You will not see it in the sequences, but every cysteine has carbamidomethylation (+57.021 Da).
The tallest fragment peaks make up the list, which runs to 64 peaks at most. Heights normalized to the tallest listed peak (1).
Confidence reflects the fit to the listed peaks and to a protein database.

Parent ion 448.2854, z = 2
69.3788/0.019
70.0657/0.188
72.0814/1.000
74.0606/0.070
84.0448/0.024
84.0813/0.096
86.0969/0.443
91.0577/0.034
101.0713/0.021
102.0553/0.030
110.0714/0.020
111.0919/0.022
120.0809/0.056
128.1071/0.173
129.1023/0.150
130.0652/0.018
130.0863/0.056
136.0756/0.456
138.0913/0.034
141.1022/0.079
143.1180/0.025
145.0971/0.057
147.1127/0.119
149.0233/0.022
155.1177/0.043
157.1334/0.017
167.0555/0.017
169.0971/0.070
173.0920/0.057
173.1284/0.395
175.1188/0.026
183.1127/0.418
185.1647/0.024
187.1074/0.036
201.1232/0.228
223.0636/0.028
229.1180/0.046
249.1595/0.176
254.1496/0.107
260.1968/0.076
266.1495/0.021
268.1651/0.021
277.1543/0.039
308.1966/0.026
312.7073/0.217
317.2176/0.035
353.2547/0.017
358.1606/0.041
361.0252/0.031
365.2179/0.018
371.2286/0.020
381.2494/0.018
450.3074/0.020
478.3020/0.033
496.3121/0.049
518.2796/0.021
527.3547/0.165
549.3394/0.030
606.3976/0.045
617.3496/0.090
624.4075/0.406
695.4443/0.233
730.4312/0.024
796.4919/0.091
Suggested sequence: VTAPPLGLK
Match confidence: 99%
Modified residues: none; Bonds covered: 7 of 8; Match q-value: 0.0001; Residues whose order the peaks leave open: P5-L6
Annotation: 70.07 (imm. P); 72.08 (imm. V); 74.06 (imm. T); 84.08 (imm. K-NH3); 86.10 (imm. L/I); 129.10 (y1-H2O); 130.09 (y1-NH3); 141.10 (int(AP-CO)); 145.10 (int(TA-CO)); 147.11 (y1); 169.10 (int(AP)); 173.09 (int(TA)); 173.13 (a2); 183.11 (b2-H2O); 201.12 (b2); 254.15 (b3-H2O); 260.20 (y2); 266.15 (int(APP)); 268.17 (int(PLG)); 308.20 (int(PPL)); 312.71 (y6^2); 317.22 (y3); 365.22 (int(PPLG)); 381.25 (int(PLGL)); 478.30 (int(PPLGL)); 527.35 (y5); 624.41 (y6); 695.44 (y7); 796.49 (y8)

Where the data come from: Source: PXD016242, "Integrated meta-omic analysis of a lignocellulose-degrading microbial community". Conditions of this sample: organism: SEM1b microbial consortium (Ruminiclostridium thermocellum, Coprothermobacter proteolyticus, Methanothermobacter thermautotrophicus and others); material: cells from culture; medium: spruce cellulose medium; time: 23 h. Protease: trypsin. Mass spectrometer Q Exactive, fragmentation HCD.